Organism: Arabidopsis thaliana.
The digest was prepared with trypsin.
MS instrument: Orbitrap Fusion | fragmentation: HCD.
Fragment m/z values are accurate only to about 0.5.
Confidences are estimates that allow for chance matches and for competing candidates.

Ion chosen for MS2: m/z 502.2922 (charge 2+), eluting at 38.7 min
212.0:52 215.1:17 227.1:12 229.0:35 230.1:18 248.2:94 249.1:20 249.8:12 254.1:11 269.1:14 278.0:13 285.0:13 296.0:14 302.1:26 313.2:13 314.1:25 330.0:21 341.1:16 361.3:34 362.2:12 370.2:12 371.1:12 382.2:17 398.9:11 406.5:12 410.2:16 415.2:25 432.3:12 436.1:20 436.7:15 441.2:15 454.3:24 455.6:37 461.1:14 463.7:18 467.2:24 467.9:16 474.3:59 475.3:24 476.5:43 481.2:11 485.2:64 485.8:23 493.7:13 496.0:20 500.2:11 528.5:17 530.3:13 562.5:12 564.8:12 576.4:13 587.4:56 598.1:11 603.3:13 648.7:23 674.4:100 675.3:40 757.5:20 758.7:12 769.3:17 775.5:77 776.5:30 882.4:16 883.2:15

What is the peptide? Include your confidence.
NNTSLLITK
Match confidence: 99%

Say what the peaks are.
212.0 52 b2-NH3
215.1 17 n/a
227.1 12 n/a
229.0 35 b2
230.1 18 n/a
248.2 94 y2
249.1 20 n/a
249.8 12 n/a
254.1 11 n/a
269.1 14 n/a
278.0 13 n/a
285.0 13 n/a
296.0 14 n/a
302.1 26 a3
313.2 13 b3-NH3
314.1 25 n/a
330.0 21 b3
341.1 16 n/a
361.3 34 y3
362.2 12 n/a
370.2 12 n/a
371.1 12 n/a
382.2 17 n/a
398.9 11 n/a
406.5 12 n/a
410.2 16 n/a
415.2 25 n/a
432.3 12 n/a
436.1 20 n/a
436.7 15 n/a
441.2 15 n/a
454.3 24 n/a
455.6 37 n/a
461.1 14 n/a
463.7 18 n/a
467.2 24 n/a
467.9 16 n/a
474.3 59 y4
475.3 24 y4+i
476.5 43 n/a
481.2 11 n/a
485.2 64 n/a
485.8 23 n/a
493.7 13 n/a
496.0 20 n/a
500.2 11 n/a
528.5 17 n/a
530.3 13 b5
562.5 12 n/a
564.8 12 n/a
576.4 13 n/a
587.4 56 y5
598.1 11 n/a
603.3 13 n/a
648.7 23 n/a
674.4 100 y6
675.3 40 y6+i
757.5 20 y7-H2O
758.7 12 y7-H2O+i
769.3 17 n/a
775.5 77 y7
776.5 30 y7+i
882.4 16 n/a
883.2 15 n/a

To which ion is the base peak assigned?
What appears at m/z 674.4 is y6, namely the last 6 residues (SLLITK), charge 1+.